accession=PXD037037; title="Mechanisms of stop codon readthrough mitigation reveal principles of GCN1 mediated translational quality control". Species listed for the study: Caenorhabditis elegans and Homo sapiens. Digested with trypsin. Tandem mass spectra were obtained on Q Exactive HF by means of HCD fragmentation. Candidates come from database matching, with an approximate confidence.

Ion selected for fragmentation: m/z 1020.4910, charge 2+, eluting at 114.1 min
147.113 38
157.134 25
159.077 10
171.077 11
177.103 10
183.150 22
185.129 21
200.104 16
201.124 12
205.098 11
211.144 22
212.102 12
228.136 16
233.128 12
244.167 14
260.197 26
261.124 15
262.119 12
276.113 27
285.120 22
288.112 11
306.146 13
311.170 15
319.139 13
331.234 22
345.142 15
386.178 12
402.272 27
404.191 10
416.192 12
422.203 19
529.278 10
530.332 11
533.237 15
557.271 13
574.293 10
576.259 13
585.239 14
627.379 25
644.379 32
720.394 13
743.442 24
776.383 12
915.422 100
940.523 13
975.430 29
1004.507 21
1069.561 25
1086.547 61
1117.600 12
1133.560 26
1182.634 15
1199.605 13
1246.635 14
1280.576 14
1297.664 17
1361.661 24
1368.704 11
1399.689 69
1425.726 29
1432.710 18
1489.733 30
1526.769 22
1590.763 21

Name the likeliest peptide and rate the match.
GSTGFTGADIENM(+15.99)VNQAALK
Assignment confidence: almost certain, 99%
Also possible: none in contention

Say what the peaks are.
| m/z | ion |
|---|---|
| 147.113 | y1 |
| 644.379 | y6 |
| 1489.733 | y14 |
| 1425.726 | y14-CH4SO |
| 402.272 | y4 |
| 1133.560 | y10 |
| 260.197 | y2 |
| 1069.561 | y10-CH4SO |
| 1361.661 | y12 |
| 743.442 | y7 |
| 331.234 | y3 |
| 285.120 | b4-H2O |
| 1004.507 | y9 |
| 1590.763 | y15 |
| 1432.710 | y13 |
| 533.237 | b6-H2O |
| 345.142 | internal TGAD |
| 1246.635 | y11 |
| 306.146 | internal TGF |
| 940.523 | y9-CH4SO |
| 530.332 | y5 |
| 1368.704 | y13-CH4SO |

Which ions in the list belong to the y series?
y1, y2, y3, y4, y5, y6, y7, y9, y10, y11, y12, y13, y14 and y15.

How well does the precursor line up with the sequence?
Calculation gives m/z 1020.4888, hence an error of +2.2 ppm.

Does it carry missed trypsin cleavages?
None present.